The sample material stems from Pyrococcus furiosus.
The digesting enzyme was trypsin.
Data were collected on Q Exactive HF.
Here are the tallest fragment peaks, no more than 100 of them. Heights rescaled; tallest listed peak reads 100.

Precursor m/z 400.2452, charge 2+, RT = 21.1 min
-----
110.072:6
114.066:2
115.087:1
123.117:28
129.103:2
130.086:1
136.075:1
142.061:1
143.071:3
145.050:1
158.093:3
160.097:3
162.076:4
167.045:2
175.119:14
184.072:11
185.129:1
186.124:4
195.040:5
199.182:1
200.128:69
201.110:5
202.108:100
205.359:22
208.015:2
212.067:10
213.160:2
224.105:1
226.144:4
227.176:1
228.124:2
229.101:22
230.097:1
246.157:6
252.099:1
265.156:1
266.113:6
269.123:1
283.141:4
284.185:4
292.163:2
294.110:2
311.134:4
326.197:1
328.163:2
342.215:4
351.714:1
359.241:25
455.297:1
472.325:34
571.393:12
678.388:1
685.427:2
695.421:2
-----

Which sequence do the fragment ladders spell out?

Precursor m/z 400.2452 at 2+ works out to 798.476 Da neutral mass.

y series from the C-terminal end, starting value H2O + H+ (19.018):
y1 175.119: +156.101 = R
y2 246.157: +71.038 = A
y3 359.241: +113.084 = L/I
y4 472.325: +113.084 = L/I
y5 571.393: +99.068 = V
From the last y ion to the whole peptide (MH+): 228.09 = a gap (could be M + P, or N + N, in either order)

Result: <gap 228.09>VLLAR, incomplete where a mass is shown. Leu and Ile weigh the same, so both are written L.

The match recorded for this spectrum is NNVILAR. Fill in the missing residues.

228.09 = NN (calculated 228.086)
Whole peptide: calculated 798.471 Da, measured 798.476.

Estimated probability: 99%
Interpreted peaks: y(1)-NH3+ = 158.09; y(1)+ = 175.12; b(2)-NH3+ = 212.07; y(2)+ = 246.16; b(3)-NH3+ = 311.13; b(3)+ = 328.16; y(3)-NH3+ = 342.22; y(3)+ = 359.24; y(4)-NH3+ = 455.30; y(4)+ = 472.33; y(5)+ = 571.39